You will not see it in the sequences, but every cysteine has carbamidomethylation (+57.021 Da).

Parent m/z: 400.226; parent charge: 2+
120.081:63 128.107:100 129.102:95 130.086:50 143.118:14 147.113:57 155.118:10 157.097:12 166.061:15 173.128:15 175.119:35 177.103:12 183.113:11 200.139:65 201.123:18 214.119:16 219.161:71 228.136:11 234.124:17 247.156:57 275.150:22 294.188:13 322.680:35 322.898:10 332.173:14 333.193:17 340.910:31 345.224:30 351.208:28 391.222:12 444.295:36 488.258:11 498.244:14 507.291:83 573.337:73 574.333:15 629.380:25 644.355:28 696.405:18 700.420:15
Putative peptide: [+42.0106]-IHGVGFK
Confidence: high, 90%
Lower-ranked matches: none close
Elemental formula: C38H58N10O9
Source protein: Large ribosomal subunit protein eL31 (RPL31, P62899)
Residues: 33-39
Measured neutral mass: 798.437 Da
Ion assignments:
120.081 63 imm. F
128.107 100 a1
129.102 95 y1-H2O
130.086 50 y1-NH3
143.118 14 n/a
147.113 57 y1
155.118 10 n/a
157.097 12 n/a
166.061 15 n/a
173.128 15 n/a
175.119 35 n/a
177.103 12 n/a
183.113 11 n/a
200.139 65 n/a
201.123 18 n/a
214.119 16 int. GVG
219.161 71 n/a
228.136 11 n/a
234.124 17 n/a
247.156 57 n/a
275.150 22 b2-H2O
294.188 13 n/a
322.680 35 y6(2+)
322.898 10 n/a
332.173 14 b3-H2O
333.193 17 y3-H2O
340.910 31 n/a
345.224 30 n/a
351.208 28 y3
391.222 12 prec-H2O(2+)
444.295 36 n/a
488.258 11 b5-H2O
498.244 14 n/a
507.291 83 y5
573.337 73 n/a
574.333 15 n/a
629.380 25 n/a
644.355 28 y6
696.405 18 n/a
700.420 15 n/a

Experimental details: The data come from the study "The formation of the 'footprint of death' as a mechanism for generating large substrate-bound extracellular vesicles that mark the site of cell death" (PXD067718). Origin (species): Homo sapiens. The study describes a substrate-bound membranous 'footprint of death' (FOOD) left by retracting apoptotic cells, which vesicularises into large extracellular vesicles. Label-free proteomics compared proteins in FOOD enriched in situ from A431 cells after apoptosis induction with proteins in apoptotic cells. Each sample was separated by gel electrophoresis into 10 bands analysed separately. Conditions of this sample: strain: A431; treatment: BH3-mimetic cocktail (ABT-737 plus S63845); dose: 2.5 µM ABT-737, 0.5 µM S63845. Digested with trypsin. Mass spectrometer: Orbitrap Eclipse. Fragmentation method: HCD.